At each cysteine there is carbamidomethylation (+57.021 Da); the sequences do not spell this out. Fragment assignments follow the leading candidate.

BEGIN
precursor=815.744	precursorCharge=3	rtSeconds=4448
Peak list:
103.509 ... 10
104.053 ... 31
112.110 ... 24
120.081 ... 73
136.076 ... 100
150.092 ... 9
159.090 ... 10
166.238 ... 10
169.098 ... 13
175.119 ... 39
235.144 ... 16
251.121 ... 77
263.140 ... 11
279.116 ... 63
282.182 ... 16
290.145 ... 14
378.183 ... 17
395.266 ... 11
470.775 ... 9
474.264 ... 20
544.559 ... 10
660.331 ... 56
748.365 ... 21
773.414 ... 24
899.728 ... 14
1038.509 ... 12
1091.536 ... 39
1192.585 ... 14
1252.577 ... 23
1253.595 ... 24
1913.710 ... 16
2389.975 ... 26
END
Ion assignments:
175.119	y1
474.264	y4
660.331	y6
773.414	y7
1091.536	y10
1192.585	y11
263.140	b2
235.144	a2
169.098	int. PA
282.182	int. PAL
395.266	int. PALI
104.053	immonium M
120.081	immonium F
136.076	immonium Y
ID: VYSSQPALIMYTGNFLADELGR 90%
Modifications: none; Calculated monoisotopic mass: 2444.2046 Da; Share of listed intensity explained: 54%; Bonds covered: 7 of 21; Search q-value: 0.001; Order taken from the database: V1-Y2, S3-Y11, G13-F15, A17-D18, E19-G21

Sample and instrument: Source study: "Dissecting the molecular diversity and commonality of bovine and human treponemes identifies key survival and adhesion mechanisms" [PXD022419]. The sample: organism: Treponema pedis; material: cell pellet. Proteins were cut into peptides with trypsin. Instrument of acquisition: Q Exactive.